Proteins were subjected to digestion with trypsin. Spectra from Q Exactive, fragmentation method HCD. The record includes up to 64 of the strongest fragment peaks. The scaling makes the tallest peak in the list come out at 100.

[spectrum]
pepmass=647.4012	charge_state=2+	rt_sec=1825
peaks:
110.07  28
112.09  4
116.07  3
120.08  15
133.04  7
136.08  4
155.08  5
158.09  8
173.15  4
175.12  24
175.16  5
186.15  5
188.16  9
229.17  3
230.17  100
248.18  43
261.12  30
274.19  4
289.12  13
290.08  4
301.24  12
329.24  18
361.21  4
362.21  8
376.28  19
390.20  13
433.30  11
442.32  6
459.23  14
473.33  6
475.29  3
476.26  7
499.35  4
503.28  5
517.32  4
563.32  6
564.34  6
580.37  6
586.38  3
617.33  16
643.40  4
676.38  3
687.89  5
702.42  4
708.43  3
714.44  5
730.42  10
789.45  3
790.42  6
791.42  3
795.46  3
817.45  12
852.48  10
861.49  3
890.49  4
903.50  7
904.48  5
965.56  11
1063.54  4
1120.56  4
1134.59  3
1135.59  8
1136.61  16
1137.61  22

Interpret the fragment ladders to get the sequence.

The precursor at m/z 647.4012, charge 2+, has a neutral mass of 1292.788 Da.

The y ions, taken from the C-terminus, build up from water plus a proton (19.018):
y1 376.28: +357.26 = K(+229.16)
y2 433.30: +57.02 = G
y3 580.37: +147.07 = F
y ion 708.43: +128.06 = a gap that could be Q, or A + G
y ion 795.46: +87.03 = S
y ion 852.48: +57.02 = G
y ion 965.56: +113.08 = L/I
Remainder from the last y ion to MH+: 328.24 = V with the terminal +229.16

b series, read from the N-terminus, starting from a proton (1.007):
b1 329.24: +328.23 = V with the terminal +229.16
b2 442.32: +113.08 = L/I
b3 499.35: +57.03 = G
b4 586.38: +87.03 = S
b5 643.40: +57.02 = G
b6 714.44: +71.04 = A
Subtracting water and the last b ion from MH+: 561.34 = a gap, not read here

Answer: the peptide is [+229.1629]-VLGSGAFGK[+229.1629], with calculated mass 1292.786 Da. Note that the steps do not separate L from I.

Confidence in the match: 0.99
Peaks accounted for: 120.08 [imm F], 230.17 [intact tag], 301.24 [a1], 329.24 [b1], 376.28 [y1], 433.30 [y2], 442.32 [b2], 499.35 [b3], 580.37 [y3], 586.38 [b4], 643.40 [b5], 708.43 [y5], 714.44 [b6], 795.46 [y6], 852.48 [y7], 965.56 [y8]